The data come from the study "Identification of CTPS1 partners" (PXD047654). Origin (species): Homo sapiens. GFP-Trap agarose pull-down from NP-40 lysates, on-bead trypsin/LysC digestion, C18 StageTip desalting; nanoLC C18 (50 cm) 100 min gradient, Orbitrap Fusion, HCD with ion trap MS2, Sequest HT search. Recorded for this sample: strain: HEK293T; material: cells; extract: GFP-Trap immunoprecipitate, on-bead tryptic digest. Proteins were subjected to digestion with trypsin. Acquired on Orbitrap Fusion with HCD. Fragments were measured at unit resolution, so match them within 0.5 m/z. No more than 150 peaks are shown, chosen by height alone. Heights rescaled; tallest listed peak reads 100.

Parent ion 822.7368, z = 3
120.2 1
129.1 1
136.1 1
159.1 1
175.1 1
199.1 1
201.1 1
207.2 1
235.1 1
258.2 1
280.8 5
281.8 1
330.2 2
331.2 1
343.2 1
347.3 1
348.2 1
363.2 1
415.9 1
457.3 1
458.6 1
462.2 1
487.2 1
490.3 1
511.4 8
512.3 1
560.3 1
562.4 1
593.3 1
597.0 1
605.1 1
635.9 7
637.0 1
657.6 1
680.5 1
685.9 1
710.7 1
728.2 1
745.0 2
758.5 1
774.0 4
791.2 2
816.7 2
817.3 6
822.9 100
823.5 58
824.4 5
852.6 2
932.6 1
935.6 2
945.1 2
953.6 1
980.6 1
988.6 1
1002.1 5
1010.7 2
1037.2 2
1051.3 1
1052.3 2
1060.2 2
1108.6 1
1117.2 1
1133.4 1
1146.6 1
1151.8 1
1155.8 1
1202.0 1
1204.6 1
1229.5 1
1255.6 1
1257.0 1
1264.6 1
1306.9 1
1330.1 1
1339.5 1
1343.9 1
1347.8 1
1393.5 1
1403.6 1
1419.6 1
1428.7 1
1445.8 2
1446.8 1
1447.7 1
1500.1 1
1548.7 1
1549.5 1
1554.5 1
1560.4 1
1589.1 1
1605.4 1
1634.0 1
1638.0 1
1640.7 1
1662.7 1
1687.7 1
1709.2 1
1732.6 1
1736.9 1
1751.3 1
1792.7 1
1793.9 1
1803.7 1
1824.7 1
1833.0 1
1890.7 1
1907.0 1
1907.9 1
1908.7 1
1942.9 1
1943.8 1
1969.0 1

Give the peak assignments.
175.1: y(1)+ +R, 560.3: y(4)+ +RQT, 280.8: y(4)++, 511.4: y(9)++, 1264.6: y(12)+ +GAD, 710.7: y(13)++ +R, 635.9: y(18)+++, 1010.7: y(19)++ +D, 1060.2: y(20)++ +V, 745.0: y(21)+++ +L, 235.1: b(2)+ +FS, 348.2: b(3)+ +L, 562.4: b(5)+ +VD, 1445.8: b(14)+, 1146.6: b(22)++, 258.2: y(2)-H2O+, 330.2: b(3)-H2O+, 1428.7: b(14)-NH3+, 945.1: b(19)-H2O++, 207.2: a(2)+, 120.2: F immonium, 1446.8: b(14)+ iso1

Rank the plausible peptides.
FSLVDLAGNERGADTSSADRQTR (prob. 99%)

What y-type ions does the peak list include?
y1, y4, y9, y12, y13, y18, y19, y20 and y21.

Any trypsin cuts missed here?
Uncut after R11 and R20; total 2.

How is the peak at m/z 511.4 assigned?
The signal at m/z 511.4 is annotated y(9)++: the last 9 residues (TSSADRQTR), charge 2+.